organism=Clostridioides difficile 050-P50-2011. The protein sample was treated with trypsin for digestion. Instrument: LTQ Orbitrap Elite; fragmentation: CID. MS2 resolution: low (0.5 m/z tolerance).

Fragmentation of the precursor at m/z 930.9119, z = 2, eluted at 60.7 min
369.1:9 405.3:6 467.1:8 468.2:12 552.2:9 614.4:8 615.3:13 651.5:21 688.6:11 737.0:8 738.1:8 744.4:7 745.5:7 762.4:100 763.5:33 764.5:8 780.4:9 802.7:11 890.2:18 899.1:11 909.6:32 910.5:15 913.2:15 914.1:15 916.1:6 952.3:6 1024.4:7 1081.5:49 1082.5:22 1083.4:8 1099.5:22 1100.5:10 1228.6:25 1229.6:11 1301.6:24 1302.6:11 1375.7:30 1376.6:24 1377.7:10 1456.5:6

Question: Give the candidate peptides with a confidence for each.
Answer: EQEVFM(+15.99)GDFPLM(+15.99)TER
Probability: 0.99

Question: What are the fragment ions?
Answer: y3 (405.3) | y4 (552.2) | y7 (909.6) | y8 (1024.4) | y9 (1081.5) | y10 (1228.6) | y11 (1375.7) | y11++ (688.6) | y12++ (738.1) | y13++ (802.7) | b6 (780.4) | b8 (952.3) | b9 (1099.5) | b12 (1456.5) | y6-H2O (744.4) | y6-NH3 (745.5) | b3-H2O (369.1) | b4-H2O (468.2) | b5-H2O (615.3) | y6 or b6-H2O (762.4) | y7 isotope (910.5) | b9 isotope (1100.5) | y10 isotope (1229.6) | y11 isotope (1376.6)

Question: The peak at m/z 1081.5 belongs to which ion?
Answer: The peak at m/z 1081.5 is assigned to y9, which represents the last 9 residues (GDFPLMTER), charge 1+.

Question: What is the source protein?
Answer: DNA-directed RNA polymerase subunit beta (rpoB, Q18CF1), residues 107 to 121.

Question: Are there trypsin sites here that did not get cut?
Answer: There are none.

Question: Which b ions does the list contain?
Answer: b6, b8, b9 and b12.